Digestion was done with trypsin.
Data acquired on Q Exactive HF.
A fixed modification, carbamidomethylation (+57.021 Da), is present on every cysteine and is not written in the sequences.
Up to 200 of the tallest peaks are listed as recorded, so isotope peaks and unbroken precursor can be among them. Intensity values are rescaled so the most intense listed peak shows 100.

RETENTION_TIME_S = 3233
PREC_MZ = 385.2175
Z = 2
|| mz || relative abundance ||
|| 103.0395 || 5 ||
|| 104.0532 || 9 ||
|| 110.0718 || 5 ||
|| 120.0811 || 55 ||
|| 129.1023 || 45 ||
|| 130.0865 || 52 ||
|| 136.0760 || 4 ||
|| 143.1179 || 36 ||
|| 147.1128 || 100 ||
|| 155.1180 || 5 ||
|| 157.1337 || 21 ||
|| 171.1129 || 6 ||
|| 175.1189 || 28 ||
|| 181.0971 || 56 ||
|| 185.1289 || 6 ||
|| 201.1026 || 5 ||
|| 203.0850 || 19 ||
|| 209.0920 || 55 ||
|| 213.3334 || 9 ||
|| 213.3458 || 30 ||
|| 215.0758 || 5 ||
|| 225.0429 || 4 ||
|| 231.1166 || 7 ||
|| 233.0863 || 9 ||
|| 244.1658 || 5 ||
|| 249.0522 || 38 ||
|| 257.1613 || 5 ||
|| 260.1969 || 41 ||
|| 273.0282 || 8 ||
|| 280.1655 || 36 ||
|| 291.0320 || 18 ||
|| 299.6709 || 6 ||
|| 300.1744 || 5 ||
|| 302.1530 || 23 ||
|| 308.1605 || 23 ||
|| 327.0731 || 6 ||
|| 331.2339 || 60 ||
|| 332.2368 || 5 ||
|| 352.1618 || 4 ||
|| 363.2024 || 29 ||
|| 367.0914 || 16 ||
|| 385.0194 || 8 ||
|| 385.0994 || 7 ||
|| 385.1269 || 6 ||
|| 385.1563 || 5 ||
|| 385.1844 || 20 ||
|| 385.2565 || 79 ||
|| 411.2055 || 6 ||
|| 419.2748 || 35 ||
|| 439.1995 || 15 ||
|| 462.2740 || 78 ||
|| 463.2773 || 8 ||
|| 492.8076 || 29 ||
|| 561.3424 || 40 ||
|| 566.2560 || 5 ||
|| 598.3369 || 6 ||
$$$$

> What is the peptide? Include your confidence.
[Gln->pyro-Glu]-QPVMAIK
Posterior probability: 0.99

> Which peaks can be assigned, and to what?
147.11 is y1 | 462.27 is y4 | 331.23 is y3 | 181.10 is a2 | 209.09 is b2 | 130.09 is y1-NH3 | 129.10 is y1-H2O | 260.20 is y2 | 561.34 is y5 | 280.17 is a3 | 302.15 is int. VMA | 308.16 is b3 | 157.13 is int. AI-CO | 203.09 is int. MA | 439.20 is b4 | 104.05 is imm(M) | 463.28 is y4 isotope | 231.12 is int. VM | 185.13 is int. AI | 411.21 is a4 | 332.24 is y3 isotope

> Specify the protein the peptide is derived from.
Replication protein A 70 kDa DNA-binding subunit (Rpa1, Q8VEE4), residues 382 to 388.

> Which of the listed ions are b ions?
b2, b3 and b4.

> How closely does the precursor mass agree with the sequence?
With a calculated m/z of 385.2175, the error comes to +0.1 ppm.